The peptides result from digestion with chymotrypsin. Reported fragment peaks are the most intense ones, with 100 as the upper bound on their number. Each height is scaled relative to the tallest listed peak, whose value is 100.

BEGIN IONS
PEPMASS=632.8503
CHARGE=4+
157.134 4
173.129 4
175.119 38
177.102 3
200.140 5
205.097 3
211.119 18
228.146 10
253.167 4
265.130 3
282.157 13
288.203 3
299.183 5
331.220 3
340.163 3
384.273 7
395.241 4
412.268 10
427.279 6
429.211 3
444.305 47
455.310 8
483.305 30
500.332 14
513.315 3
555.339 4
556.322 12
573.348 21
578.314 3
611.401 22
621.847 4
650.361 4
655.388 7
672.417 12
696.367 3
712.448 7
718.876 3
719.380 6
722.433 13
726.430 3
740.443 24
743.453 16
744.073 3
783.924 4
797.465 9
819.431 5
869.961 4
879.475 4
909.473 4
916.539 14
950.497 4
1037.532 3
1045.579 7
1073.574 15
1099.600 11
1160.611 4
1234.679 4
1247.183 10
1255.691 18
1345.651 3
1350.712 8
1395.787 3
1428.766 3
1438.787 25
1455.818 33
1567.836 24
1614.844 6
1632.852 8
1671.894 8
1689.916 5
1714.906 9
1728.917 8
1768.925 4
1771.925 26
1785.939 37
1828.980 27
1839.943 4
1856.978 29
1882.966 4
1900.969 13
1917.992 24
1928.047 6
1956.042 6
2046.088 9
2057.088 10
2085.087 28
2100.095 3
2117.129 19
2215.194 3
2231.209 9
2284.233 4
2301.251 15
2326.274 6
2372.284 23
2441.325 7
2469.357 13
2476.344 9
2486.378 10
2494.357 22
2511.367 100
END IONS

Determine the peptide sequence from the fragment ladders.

Precursor (4+) at m/z 632.8503: neutral mass 2527.372 Da.

The y series goes from the C-terminus, and its starting value is water plus a proton (19.018):
y1 175.119: +156.101 = R
y2 331.220: +156.101 = R
y3 444.305: +113.085 = L/I
y4 573.348: +129.043 = E
y5 672.417: +99.069 = V
y6 743.453: +71.036 = A
y 1099.600: +356.147 = a gap of unknown composition
y 1255.691: +156.091 = R
y 1455.818: +200.127 = a gap that could be L/I + S, or T + V
y 1917.992: +462.174 = a gap of unknown composition
y 2046.088: +128.096 = K
y 2117.129: +71.041 = A
y 2301.251: +184.122 = a gap that could be A + L/I
MH+ exceeds the last y ion by 227.13, corresponding to a gap that could be A + R, or L/I + N, or Q + V

b series, reading in from the N-terminus, initial value a proton (1.007):
b2 228.146: +227.139 = a gap that could be A + R, or L/I + N, or Q + V
b3 299.183: +71.037 = A
b4 412.268: +113.085 = L/I
b5 483.305: +71.037 = A
b6 611.401: +128.096 = K
b7 740.443: +129.042 = E
b8 797.465: +57.022 = G
b10 1073.574: +276.109 = a gap that could be E + F
b11 1160.611: +87.037 = S
b 1671.894: +511.283 = a gap of unknown composition
b 1785.939: +114.045 = N
b 1856.978: +71.039 = A
b 1956.042: +99.064 = V
b 2085.087: +129.045 = E
Whole peptide (MH+, less water) minus the last b ion: 425.28 = a gap of unknown composition

The complement of y 1255.691 lies 113.08 from b 1160.611: L/I
The complement of y 1099.600 lies 242.11 from b 1671.894: a gap that could be E + L/I, or N + Q

The steps fix {227.139}ALAKEG{276.109}SLR{242.11}NAVELRR, where a mass stands for residues that they leave open. Each L may be isoleucine.

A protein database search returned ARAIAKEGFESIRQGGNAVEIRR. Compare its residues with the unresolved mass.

227.139 = AR (calculated 227.138)
276.109 = FE (calculated 276.111)
242.11 = QGG (calculated 242.102)
Calculated mass 2527.373 Da; observed 2527.372 Da.

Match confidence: very high
Fragment matches: 175.119 (y_1), 177.102 (internal GF-CO), 200.140 (internal AK), 205.097 (internal GF), 211.119 (b_2-NH3), 228.146 (b_2), 282.157 (b_3-NH3), 299.183 (b_3), 331.220 (y_2), 384.273 (a_4), 395.241 (b_4-NH3), 412.268 (b_4), 427.279 (y_3-NH3), 444.305 (y_3), 455.310 (a_5), 483.305 (b_5), 555.339 (y_4-H2O), 556.322 (y_4-NH3), 573.348 (y_4), 611.401 (b_6), 655.388 (y_5-NH3), 672.417 (y_5), 712.448 (a_7), 722.433 (b_7-H2O), 726.430 (y_6-NH3), 740.443 (b_7), 743.453 (y_6), 744.073 (y_20+++), 783.924 (y_14-H2O++), 797.465 (b_8), 950.497 (y_17-H2O++), 1045.579 (a_10), 1073.574 (b_10), 1099.600 (y_10), 1160.611 (b_11), 1255.691 (y_11), 1438.787 (y_13-NH3), 1455.818 (y_13), 1567.836 (y_14-NH3), 1671.894 (b_16), 1714.906 (y_15-NH3), 1768.925 (b_17-NH3), 1771.925 (y_16-NH3), 1785.939 (b_17), 1828.980 (a_18), 1839.943 (b_18-NH3), 1856.978 (b_18), 1900.969 (y_17-NH3), 1917.992 (y_17), 1928.047 (a_19), 1956.042 (b_19), 2046.088 (y_18), 2057.088 (a_20), 2085.087 (b_20), 2100.095 (y_19-NH3), 2117.129 (y_19), 2284.233 (y_21-NH3), 2301.251 (y_21)